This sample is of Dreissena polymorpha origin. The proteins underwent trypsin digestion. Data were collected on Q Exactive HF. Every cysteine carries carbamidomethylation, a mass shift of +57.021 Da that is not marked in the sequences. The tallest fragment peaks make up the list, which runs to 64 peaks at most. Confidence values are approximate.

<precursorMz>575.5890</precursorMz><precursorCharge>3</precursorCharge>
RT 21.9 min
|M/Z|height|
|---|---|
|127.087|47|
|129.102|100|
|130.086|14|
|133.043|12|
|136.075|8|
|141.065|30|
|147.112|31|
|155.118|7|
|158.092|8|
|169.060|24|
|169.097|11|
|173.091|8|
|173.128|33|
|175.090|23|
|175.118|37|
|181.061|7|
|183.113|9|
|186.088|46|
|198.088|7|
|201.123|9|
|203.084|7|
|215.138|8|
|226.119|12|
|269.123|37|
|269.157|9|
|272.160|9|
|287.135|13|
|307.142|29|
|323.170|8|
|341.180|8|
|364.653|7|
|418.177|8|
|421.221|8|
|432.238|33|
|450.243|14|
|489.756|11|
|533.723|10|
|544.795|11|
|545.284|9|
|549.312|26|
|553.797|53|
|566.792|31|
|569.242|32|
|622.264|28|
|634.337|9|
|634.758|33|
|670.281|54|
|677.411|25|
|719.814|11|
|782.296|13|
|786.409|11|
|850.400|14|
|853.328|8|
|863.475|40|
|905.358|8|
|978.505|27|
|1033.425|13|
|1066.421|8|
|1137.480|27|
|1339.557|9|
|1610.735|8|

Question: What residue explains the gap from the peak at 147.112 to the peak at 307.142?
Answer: Gap: 160.030 | Match: cysteine (C) with carbamidomethylation | Residue mass: 160.031

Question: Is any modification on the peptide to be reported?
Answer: Nope.

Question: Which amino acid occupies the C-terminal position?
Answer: Lysine, written K.

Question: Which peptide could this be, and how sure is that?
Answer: ANTVAMACERGEQCK
Chance of being right: 0.99

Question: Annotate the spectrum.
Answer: 129.102 y1-18, 130.086 y1-17, 133.043 Imm-C(cam), 147.112 y1, 158.092 a2, 169.060 b2-17, 186.088 b2, 269.123 b3-18, 272.160 internal TVA, 287.135 b3, 307.142 y2, 418.177 y3-17, 533.723 y8^2, 569.242 y9^2, 634.758 y10^2, 670.281 y11^2, 719.814 y12^2, 1137.480 y9, 1339.557 y11

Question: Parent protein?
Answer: NTR domain-containing protein (DPMN_172131, A0A9D4E2J1), residues 1566 to 1580.

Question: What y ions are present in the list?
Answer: y1, y2, y8, y9, y10, y11 and y12.

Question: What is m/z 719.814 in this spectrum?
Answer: The annotation at m/z 719.814 is y12^2, which stands for the last 12 residues (VAMACERGEQCK), charge 2+.

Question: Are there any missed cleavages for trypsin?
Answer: Cleavage was missed after R10, for a total of 1.